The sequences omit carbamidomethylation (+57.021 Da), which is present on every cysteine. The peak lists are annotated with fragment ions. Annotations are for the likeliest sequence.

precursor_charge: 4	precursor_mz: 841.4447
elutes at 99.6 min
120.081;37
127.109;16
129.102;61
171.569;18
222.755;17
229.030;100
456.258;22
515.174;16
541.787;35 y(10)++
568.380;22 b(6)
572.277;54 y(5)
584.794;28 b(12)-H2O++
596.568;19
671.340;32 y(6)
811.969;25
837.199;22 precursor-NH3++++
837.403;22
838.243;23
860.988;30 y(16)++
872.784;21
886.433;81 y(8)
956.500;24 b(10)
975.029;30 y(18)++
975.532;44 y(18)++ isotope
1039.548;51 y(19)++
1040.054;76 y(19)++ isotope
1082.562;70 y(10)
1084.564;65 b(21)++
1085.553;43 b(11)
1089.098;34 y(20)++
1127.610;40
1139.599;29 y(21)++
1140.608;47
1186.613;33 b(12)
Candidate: KGVGIISEGN[Deamidated]ETVEDIAARLNIPVSQVNPRDA, highly likely, 85%
Mods: deamidation on N10; Chemical formula: C143H240N42O51; Calculated monoisotopic mass: 3361.7478 Da; Precursor mass error: +0.6 ppm; Backbone bonds with an ion: 12 of 31; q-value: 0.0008; Order taken from the database: K1-I6, S7-N10, D15-I16, A17-N21, P23-V24, S25-Q26, N28-A32

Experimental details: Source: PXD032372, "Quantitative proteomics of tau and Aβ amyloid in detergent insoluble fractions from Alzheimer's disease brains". Organism: Homo sapiens. Protease: Lys-N. Note that the data were acquired on Orbitrap Eclipse with HCD fragmentation.